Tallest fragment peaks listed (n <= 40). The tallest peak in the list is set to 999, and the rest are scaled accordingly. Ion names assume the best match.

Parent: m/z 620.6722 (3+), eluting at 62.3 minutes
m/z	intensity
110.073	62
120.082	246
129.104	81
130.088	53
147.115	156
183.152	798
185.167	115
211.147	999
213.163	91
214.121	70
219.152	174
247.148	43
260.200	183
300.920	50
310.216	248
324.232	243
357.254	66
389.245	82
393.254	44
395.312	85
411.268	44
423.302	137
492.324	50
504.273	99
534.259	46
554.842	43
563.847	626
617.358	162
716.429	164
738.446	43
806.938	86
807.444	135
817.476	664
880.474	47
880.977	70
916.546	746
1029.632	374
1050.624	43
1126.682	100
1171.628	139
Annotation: 147.115 -> y1 +K | 534.259 -> y5 | 213.163 -> b2 +LV | 423.302 -> b4 +LP | 738.446 -> b7 +IDS | 129.104 -> y1-H2O | 130.088 -> y1-NH3 | 185.167 -> a2 | 120.082 -> immonium F
Best match: LVLPIDSLAADAFSNDAK
ID confidence: uncertain, 45%
Other contenders: LVLPIDSIAADAFSNDAK, uncertain, 45%
Neutral mass: 1858.995 Da
Likely co-fragmented peptide: LPIVTVLDELK, charge 2, m/z 620.39; its peaks: 211.147 -> b2 | 260.200 -> y2 | 324.232 -> b3 | 389.245 -> y3 | 504.273 -> y4 | 617.358 -> y5 | 716.429 -> y6 | 817.476 -> y7 | 916.546 -> y8 | 1029.632 -> y9 | 1126.682 -> y10

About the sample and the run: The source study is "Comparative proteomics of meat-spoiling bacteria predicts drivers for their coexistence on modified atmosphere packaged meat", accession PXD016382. Sample conditions: material: bacterial cells; medium: meat simulation medium; time: exponential growth phase. The digest was prepared with trypsin. The measurements used Q Exactive HF-X as the mass spectrometer and HCD for fragmentation.